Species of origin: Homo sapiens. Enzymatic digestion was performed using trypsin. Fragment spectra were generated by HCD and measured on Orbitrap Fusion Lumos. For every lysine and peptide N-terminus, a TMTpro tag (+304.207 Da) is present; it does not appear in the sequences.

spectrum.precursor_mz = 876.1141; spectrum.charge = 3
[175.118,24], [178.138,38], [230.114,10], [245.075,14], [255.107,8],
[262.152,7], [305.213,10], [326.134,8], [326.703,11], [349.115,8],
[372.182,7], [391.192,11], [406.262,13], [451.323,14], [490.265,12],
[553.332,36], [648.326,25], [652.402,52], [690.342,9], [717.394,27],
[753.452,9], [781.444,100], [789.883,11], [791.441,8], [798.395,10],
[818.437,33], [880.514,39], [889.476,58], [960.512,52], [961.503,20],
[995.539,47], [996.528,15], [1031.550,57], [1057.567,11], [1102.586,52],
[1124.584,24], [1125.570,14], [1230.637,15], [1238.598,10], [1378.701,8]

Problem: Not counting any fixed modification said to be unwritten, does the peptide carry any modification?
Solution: Negative.

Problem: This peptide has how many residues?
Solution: Length: 23 residues.

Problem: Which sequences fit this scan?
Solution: TFVEVDENGTQAAAATGAVVSER
ID confidence: near certain

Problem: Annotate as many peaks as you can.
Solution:
y1	175.118
internal TQ	230.114
internal DE	245.075
intact tag	305.213
y3	391.192
b1	406.262
y4	490.265
b2	553.332
b3	652.402
y7	717.394
a4	753.452
b4	781.444
y8	818.437
b5	880.514
y9	889.476
y10	960.512
b6	995.539
y11	1031.550
y12	1102.586
b7	1124.584
y13	1230.637
b10-H2O	1378.701

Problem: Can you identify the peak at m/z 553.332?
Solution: m/z 553.332 = b2; the first 2 residues (TF), charge 1+.

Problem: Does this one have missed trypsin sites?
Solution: Count: 0.